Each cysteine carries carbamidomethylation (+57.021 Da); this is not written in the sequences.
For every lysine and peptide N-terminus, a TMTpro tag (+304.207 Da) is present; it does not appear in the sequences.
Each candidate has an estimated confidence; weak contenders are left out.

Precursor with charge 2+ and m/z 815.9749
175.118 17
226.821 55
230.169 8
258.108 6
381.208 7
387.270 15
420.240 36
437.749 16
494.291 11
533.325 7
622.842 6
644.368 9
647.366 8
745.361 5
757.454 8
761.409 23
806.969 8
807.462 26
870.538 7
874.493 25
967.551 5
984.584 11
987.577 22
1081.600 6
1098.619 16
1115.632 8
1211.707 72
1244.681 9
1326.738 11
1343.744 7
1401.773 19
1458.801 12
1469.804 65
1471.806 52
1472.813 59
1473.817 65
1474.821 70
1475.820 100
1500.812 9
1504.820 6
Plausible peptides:
- DINNLLQEVIR | 0.99
Elemental formula: C65[13C]7H124N18[15N]2O22
Theoretical neutral mass: 1629.9375 Da
Share of listed intensity explained: 37%
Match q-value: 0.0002
Source protein: histidine kinase (Bd3359, Q6MI20)
Protein positions: 474-484
Organism: Bdellovibrio bacteriovorus
Measured neutral mass: 1629.935 Da
Order taken from the database: none
Peaks accounted for: 175.118 is y1 | 387.270 is y3 | 644.368 is y5 | 757.454 is y6 | 870.538 is y7 | 984.584 is y8 | 1098.619 is y9 | 1211.707 is y10 | 420.240 is b1 | 533.325 is b2 | 647.366 is b3 | 761.409 is b4 | 874.493 is b5 | 987.577 is b6 | 1115.632 is b7 | 1244.681 is b8 | 1343.744 is b9 | 967.551 is y8-NH3 | 1081.600 is y9-NH3 | 806.969 is prec-H2O(2+) | 807.462 is prec-NH3(2+)

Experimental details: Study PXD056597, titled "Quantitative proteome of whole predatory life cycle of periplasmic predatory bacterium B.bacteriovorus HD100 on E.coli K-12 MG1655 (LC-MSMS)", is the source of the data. The sample comes from Bdellovibrio bacteriovorus HD100. Conditions of this sample: strain: HD100 and K-12 MG1655; material: cell pellet; genotype: wild type; medium: Ca/HEPES buffer. The proteins underwent trypsin digestion. Instrument of acquisition: Orbitrap Fusion Lumos.